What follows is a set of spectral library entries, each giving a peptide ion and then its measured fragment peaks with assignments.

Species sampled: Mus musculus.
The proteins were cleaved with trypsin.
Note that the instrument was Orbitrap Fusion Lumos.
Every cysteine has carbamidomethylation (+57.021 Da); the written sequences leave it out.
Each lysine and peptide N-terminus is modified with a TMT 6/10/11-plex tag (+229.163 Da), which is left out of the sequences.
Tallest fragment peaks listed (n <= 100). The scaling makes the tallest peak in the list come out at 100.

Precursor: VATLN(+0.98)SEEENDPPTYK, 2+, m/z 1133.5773
(100.45, 2)
(100.57, 2)
(103.51, 2)
(109.99, 2)
(110.45, 4)
(111.21, 2)
(115.20, 2)
(121.72, 2)
(124.75, 2)
(141.19, 3)
(146.33, 3)
(146.37, 3)
(153.13, 2)
(175.16, 5)
(183.73, 3)
(184.00, 3)
(184.82, 3)
(188.16, 5)
(211.70, 3)
(218.90, 3)
(230.17, 72) [tag ion]
(231.99, 3)
(277.20, 3)
(278.62, 3)
(296.16, 4) [int(PPT)]
(301.24, 17) [a1]
(314.10, 3)
(329.24, 30) [b1]
(361.61, 3)
(372.28, 5) [a2]
(376.27, 21) [y1]
(400.28, 29) [b2]
(453.49, 3)
(457.30, 7)
(459.22, 3) [int(PPTY)]
(465.59, 3)
(473.33, 7) [a3]
(483.31, 6) [b3-H2O]
(501.32, 36) [b3]
(507.52, 4)
(539.34, 18) [y2]
(586.41, 5) [a4]
(614.41, 12) [b4]
(623.36, 3) [y3-NH3]
(640.38, 6) [y3]
(643.45, 3)
(676.36, 4)
(678.37, 5)
(729.43, 38) [b5]
(737.44, 21) [y4]
(816.47, 8) [b6]
(827.51, 5)
(834.49, 100) [y5]
(834.55, 4)
(919.29, 4)
(948.58, 4)
(1432.66, 12) [b11]
(1621.45, 4)
(1921.63, 4)
ID confidence: confident, 99%

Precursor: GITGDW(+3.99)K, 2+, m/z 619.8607
(102.76, 2)
(102.79, 3)
(104.99, 3)
(108.73, 3)
(108.94, 6)
(121.72, 3)
(124.34, 3)
(133.27, 3)
(146.96, 4)
(149.08, 3)
(153.96, 4)
(154.05, 3)
(155.89, 3)
(156.86, 4)
(159.13, 5)
(175.12, 9)
(176.16, 5)
(178.28, 5)
(178.39, 4)
(188.16, 14)
(197.54, 4)
(213.33, 4)
(230.17, 100) [tag ion]
(248.18, 12)
(256.60, 4)
(259.20, 7) [a1]
(287.19, 31) [b1]
(288.22, 5)
(289.04, 4)
(303.18, 11)
(370.22, 5)
(372.28, 26) [a2]
(376.27, 29) [y1]
(400.28, 20) [b2]
(401.18, 5)
(431.28, 6)
(459.53, 5)
(482.34, 5)
(501.32, 7) [b3]
(549.32, 15) [y2-NH3]
(558.17, 4)
(566.35, 45) [y2]
(576.36, 5)
(597.84, 7)
(601.38, 5)
(673.37, 38) [b5]
(677.81, 5)
(690.40, 20)
(738.40, 14) [y4]
(839.45, 17) [y5]
(863.45, 8) [b6]
(881.45, 9)
(922.46, 6)
(1005.97, 5)
(1009.55, 12)
(1033.97, 5)
(1062.58, 6)
(1080.59, 78)
(1136.92, 5)
ID confidence: fairly confident, 90%

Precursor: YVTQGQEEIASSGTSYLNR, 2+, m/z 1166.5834
(103.09, 3)
(106.25, 4)
(111.79, 4)
(120.02, 4)
(123.95, 5)
(134.75, 5)
(136.08, 9) [immonium Y]
(146.93, 4)
(148.00, 7)
(148.03, 6)
(153.58, 5)
(153.86, 4)
(153.98, 5)
(174.09, 5)
(175.12, 20) [y1]
(175.16, 15)
(175.83, 5)
(178.74, 5)
(188.16, 11)
(188.71, 5)
(193.61, 5)
(202.38, 5)
(218.71, 5)
(227.88, 5)
(230.17, 97) [tag ion]
(246.71, 5)
(257.38, 6)
(272.13, 13) [y2-NH3]
(288.13, 6)
(297.12, 8) [int(GQE-H2O)]
(308.49, 6)
(315.13, 6) [int(GQE)]
(365.24, 39) [a1]
(385.22, 7) [y3-NH3]
(392.25, 6)
(393.23, 100) [b1]
(394.34, 6)
(458.82, 6)
(464.31, 15) [a2]
(492.30, 62) [b2]
(493.79, 6)
(508.21, 7)
(508.33, 6)
(565.31, 9) [y4]
(593.35, 29) [b3]
(610.38, 10)
(652.34, 9) [y5]
(685.91, 6)
(693.41, 11) [a4]
(721.41, 24) [b4]
(765.28, 7)
(778.43, 16) [b5]
(795.46, 8)
(810.41, 11) [y7]
(878.49, 10) [a6]
(897.44, 8) [y8]
(906.49, 11) [b6]
(974.51, 6)
(984.47, 19) [y9]
(1035.53, 19) [b7]
(1055.51, 27) [y10]
(1144.57, 15)
(1164.57, 26) [b8]
(1184.63, 7)
(1249.66, 8) [a9]
(1277.65, 14) [b9]
(1297.64, 24) [y12]
(1348.69, 12) [b10]
(1426.68, 12) [y13]
(1554.74, 9) [y14]
(1611.76, 19) [y15]
(1840.86, 20) [y17]
(1939.93, 9) [y18]
(2314.15, 17)
ID confidence: confident, 99%

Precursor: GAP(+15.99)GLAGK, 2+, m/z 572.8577
(143.08, 2) [int(P(+15.99)G-CO)]
(157.13, 1)
(171.08, 6) [int(P(+15.99)G)]
(173.15, 1)
(175.12, 2)
(175.16, 8)
(178.29, 1)
(186.15, 2)
(188.16, 11)
(218.40, 1)
(219.15, 1)
(219.83, 1)
(226.69, 1)
(229.17, 2)
(230.17, 84) [tag ion]
(248.18, 7)
(256.17, 2)
(259.20, 9) [a1]
(273.21, 1)
(276.17, 2)
(277.17, 4)
(284.16, 7) [int(P(+15.99)GL)]
(287.19, 45) [b1]
(327.20, 4)
(330.23, 58) [a2]
(344.21, 1)
(347.21, 1)
(348.21, 4)
(355.20, 6) [int(AP(+15.99)GL)]
(358.23, 63) [b2]
(358.25, 2)
(376.28, 19) [y1]
(391.22, 3)
(392.72, 1)
(394.25, 2) [y6++]
(409.27, 2)
(412.22, 2) [int(P(+15.99)GLAG)]
(430.23, 2)
(431.68, 1)
(433.30, 39) [y2]
(450.21, 8)
(458.28, 1)
(461.29, 2)
(471.28, 3) [b3]
(494.30, 2)
(500.30, 2) [a4]
(501.17, 1)
(504.33, 37) [y3]
(517.31, 2)
(528.30, 17) [b4]
(539.34, 2)
(545.31, 1)
(558.32, 3)
(563.85, 3) [parent-H2O++]
(567.33, 1)
(600.34, 2)
(613.34, 1)
(613.39, 24) [a5]
(617.42, 8) [y4]
(630.36, 10)
(641.38, 30) [b5]
(646.38, 2)
(674.44, 11) [y5]
(684.42, 3) [a6]
(702.40, 2)
(712.42, 19) [b6]
(754.22, 1)
(759.42, 1)
(769.44, 5) [b7]
(781.95, 2)
(786.47, 2)
(787.49, 100) [y6]
(830.46, 2)
(832.46, 3)
(840.51, 1)
(858.52, 15) [y7]
(902.39, 1)
(915.55, 23)
(957.56, 2)
(970.56, 7)
(986.58, 6)
(987.58, 83)
ID confidence: fairly confident, 90%